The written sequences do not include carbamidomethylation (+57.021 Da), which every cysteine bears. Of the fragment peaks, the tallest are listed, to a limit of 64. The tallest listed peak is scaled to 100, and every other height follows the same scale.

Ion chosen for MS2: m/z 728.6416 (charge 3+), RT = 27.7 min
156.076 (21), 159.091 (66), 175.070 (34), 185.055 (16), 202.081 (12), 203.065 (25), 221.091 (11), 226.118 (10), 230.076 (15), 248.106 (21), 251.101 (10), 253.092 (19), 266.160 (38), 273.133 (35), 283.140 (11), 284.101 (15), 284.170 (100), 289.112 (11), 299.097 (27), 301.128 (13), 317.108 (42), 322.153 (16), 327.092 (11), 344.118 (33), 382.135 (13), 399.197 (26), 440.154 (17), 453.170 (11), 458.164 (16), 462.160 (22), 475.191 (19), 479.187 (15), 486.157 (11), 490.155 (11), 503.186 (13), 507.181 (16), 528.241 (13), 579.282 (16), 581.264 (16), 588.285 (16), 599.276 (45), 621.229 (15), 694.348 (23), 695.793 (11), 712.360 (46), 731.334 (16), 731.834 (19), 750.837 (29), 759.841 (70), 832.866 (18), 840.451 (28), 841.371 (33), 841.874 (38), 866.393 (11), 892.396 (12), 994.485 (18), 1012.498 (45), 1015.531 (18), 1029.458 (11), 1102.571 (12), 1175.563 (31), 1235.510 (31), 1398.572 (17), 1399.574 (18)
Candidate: DSNWYGGNDYGDKLAEDHK - 99%
Bond coverage: 13 of 18; Protein match: Small ribosomal subunit protein uS3 (rpsC, A5FMZ4); Specificity: one end was not made by the enzyme
Fragment ions: y2+ (284.170) | y3+ (399.197) | y4+ (528.241) | y5+ (599.276) | y6+ (712.360) | y7+ (840.451) | y9+ (1012.498) | y10+ (1175.563) | y10++ (588.285) | y13++ (731.334) | y14++ (759.841) | y15++ (841.371) | b2+ (203.065) | b3+ (317.108) | b4+ (503.186) | y2-H2O+ (266.160) | y5-H2O+ (581.264) | y6-H2O+ (694.348) | y9-H2O+ (994.485) | y10-H2O++ (579.282) | y14-H2O++ (750.837) | y15-NH3++ (832.866) | b2-H2O+ (185.055) | b3-H2O+ (299.097) | b4-NH3+ (486.157) | a2+ (175.070) | a3+ (289.112) | a4+ (475.191) | SN internal (202.081) | YG internal (221.091) | ND internal (230.076) | DH internal (253.092) | NW-CO internal (273.133) | NW internal (301.128) | GGND internal (344.118) | EDH internal (382.135) | AEDH internal (453.170) | immonium W (159.091) | y13++ isotope (731.834) | y15++ isotope (841.874)

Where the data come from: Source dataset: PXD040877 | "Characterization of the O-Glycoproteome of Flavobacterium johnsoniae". The analysed material came from Flavobacterium johnsoniae UW101. The sample: strain: UW101; material: soluble fraction; extract: SDS-PAGE gel bands, trypsin digest. The protein sample was treated with trypsin for digestion. The instrument used was Orbitrap Fusion Lumos.